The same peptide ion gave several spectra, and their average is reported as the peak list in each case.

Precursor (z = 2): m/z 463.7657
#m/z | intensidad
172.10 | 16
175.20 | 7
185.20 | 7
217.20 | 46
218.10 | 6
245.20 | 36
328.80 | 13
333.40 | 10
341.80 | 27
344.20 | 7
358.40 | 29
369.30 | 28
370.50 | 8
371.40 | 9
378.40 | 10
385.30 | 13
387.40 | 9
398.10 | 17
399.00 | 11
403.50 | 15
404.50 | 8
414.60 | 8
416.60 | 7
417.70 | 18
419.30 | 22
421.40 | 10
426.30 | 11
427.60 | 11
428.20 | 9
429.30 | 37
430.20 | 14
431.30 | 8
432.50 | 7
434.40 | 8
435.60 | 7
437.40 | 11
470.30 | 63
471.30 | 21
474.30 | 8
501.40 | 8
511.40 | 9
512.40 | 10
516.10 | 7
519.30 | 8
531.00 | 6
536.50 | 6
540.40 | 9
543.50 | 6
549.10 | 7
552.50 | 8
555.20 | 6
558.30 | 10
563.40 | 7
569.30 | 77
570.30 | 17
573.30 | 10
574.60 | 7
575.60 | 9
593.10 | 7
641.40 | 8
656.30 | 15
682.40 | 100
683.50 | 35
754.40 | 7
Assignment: MILVTGHR, 99%
Theoretical neutral mass: 925.5168 Da
Explained intensity: 50%
Backbone bonds with an ion: 5 of 7
Protein match: UDP-N-acetylglucosamine 2-epimerase (wecB, P27828)
Protein positions: 207-214
Taxon: Escherichia coli
Order not fixed by the main ion series: M1-I2, G6-H7
Peaks accounted for:
175.20 → y1
217.20 → a2
245.20 → b2
341.80 → y6++
358.40 → b3
369.30 → y3
470.30 → y4
471.30 → y4 iso1
540.40 → b5-H2O
558.30 → b5
569.30 → y5
570.30 → y5 iso1
682.40 → y6
683.50 → y6 iso1

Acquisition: The sample analysed here came from Escherichia coli. Note that fragmentation was by CID. Fragment m/z values are accurate only to about 0.5.